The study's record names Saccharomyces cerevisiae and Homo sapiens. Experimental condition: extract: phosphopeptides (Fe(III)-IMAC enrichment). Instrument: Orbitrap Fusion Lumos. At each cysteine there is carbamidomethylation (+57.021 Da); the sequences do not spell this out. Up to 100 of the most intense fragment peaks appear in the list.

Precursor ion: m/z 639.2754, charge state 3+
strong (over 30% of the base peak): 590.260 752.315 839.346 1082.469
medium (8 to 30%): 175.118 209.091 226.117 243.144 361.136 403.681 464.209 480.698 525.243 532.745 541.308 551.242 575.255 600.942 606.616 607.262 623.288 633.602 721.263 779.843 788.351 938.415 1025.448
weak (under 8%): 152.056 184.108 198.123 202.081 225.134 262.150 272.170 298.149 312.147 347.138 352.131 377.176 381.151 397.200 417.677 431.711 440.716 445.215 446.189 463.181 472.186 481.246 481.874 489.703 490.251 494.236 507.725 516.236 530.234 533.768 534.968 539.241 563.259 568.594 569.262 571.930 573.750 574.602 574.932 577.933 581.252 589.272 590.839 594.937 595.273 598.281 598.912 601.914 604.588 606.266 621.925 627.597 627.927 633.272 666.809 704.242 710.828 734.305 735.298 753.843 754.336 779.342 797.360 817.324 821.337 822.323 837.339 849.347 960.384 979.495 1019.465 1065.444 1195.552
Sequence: NKS[Phospho]SSHIGSVSNSSSSDR, fair or NKSS[Phospho]SHIGSVSNSSSSDR, speculative or NKSSS[Phospho]HIGSVSNSSSSDR, speculative
Positional isomers that this scan does not fully resolve.
Neutral mass: 1914.804 Da
Peak assignments (best match):
839.35: y(8)
1082.47: y(11)
752.32: y(7)
788.35: y(16)-H3PO4 2+
551.24: y(5)
633.60: precursor-NH3 3+
606.62: precursor-H3PO4 3+
361.14: b(6) 2+
623.29: b(6)-H3PO4
464.21: y(4)
480.70: b(9)-H2O 2+
938.42: y(9)
226.12: b(2)-NH3
1025.45: y(10)
175.12: y(1)
721.26: b(6)
243.14: b(2)
822.32: y(8)-NH3
1195.55: y(12)
489.70: b(9) 2+
530.23: b(10)-H2O 2+
633.27: precursor-H2O 3+
573.75: b(11)-H2O 2+
666.81: y(13) 2+
837.34: y(16) 2+
417.68: b(7) 2+
539.24: b(10) 2+
1065.44: y(11)-NH3
754.34: y(15) 2+ iso1
312.15: b(6)-H3PO4 2+
821.34: y(8)-H2O
446.19: b(8) 2+
377.18: y(3)
202.08: internal SN
598.28: y(12) 2+
753.84: y(15) 2+
352.13: b(6)-H2O 2+
225.13: b(2)-H2O
960.38: b(9)-H2O
440.72: b(9)-H3PO4 2+
533.77: b(11)-H3PO4 2+
704.24: b(6)-NH3
817.32: b(7)-NH3
397.20: b(8)-H3PO4 2+
490.25: b(10)-H3PO4 2+
589.27: y(12)-H2O 2+
979.50: b(10)-H3PO4
734.31: y(7)-H2O